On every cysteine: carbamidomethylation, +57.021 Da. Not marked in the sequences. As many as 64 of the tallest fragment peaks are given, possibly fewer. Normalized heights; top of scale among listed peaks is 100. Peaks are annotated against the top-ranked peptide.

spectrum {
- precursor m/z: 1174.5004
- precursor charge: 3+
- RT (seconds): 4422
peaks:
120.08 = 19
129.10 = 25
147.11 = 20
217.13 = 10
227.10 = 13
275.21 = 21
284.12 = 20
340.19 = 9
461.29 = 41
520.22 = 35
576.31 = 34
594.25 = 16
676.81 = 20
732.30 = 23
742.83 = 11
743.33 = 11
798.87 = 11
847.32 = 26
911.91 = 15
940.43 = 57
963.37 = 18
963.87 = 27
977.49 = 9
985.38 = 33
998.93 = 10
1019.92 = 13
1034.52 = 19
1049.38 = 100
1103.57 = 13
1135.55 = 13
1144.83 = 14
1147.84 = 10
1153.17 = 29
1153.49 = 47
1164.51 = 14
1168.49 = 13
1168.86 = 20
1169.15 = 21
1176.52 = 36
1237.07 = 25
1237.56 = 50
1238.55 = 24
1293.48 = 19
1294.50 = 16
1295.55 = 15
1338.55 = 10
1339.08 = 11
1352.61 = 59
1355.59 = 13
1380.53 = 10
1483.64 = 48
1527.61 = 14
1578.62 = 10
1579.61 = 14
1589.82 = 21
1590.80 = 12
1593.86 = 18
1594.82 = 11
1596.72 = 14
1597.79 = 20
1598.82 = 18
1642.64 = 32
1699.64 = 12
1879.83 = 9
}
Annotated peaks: 147.11 -> y1 | 275.21 -> y2 | 461.29 -> y3 | 576.31 -> y4 | 977.49 -> y7 | 1034.52 -> y8 | 1135.55 -> y9 | 1352.61 -> y11 | 676.81 -> y11 2+ | 1483.64 -> y12 | 1596.72 -> y13 | 798.87 -> y13 2+ | 911.91 -> y15 2+ | 1879.83 -> y16 | 940.43 -> y16 2+ | 1237.07 -> y21 2+ | 520.22 -> b4 | 732.30 -> b6 | 847.32 -> b7 | 1049.38 -> b9 | 1293.48 -> b11 | 1380.53 -> b12 | 1527.61 -> b13 | 1642.64 -> b14 | 1699.64 -> b15 | 963.37 -> b17 2+ | 1019.92 -> b18 2+ | 129.10 -> y1-H2O | 985.38 -> b9-CH4SO | 1168.49 -> precursor-H2O 3+ | 227.10 -> int(EP) | 284.12 -> int(GPE) | 340.19 -> int(PEI) | 594.25 -> int(PFSFD) | 120.08 -> imm. F | 963.87 -> b17 2+ iso1 | 1237.56 -> y21 2+ iso1
Peptide candidates:
* M[Oxidation]RSEPDDSDPFSFDGPEIMGCTGCQIDWKK | confident, 99%
Calculated monoisotopic mass: 3520.4680 Da
Precursor mass error: +3.2 ppm
Protein's organism: Homo sapiens
Observed mass: 3520.479 Da
Order taken from the database: M1-E4, P5-D6, S8-D9, P10-F11, P16-E17, G20-C21, C24-I26

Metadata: Sample source (organism): Homo sapiens. Recorded for this sample: extract: whole proteome; method: triplex SILAC (light/medium/heavy), basic reversed-phase fractionation, Q Exactive; silac mix: light DMSO, medium lenalidomide 1 uM, heavy lenalidomide 10 uM; fraction: 06. Protease for the digest: trypsin. MS2 fragmentation method: HCD.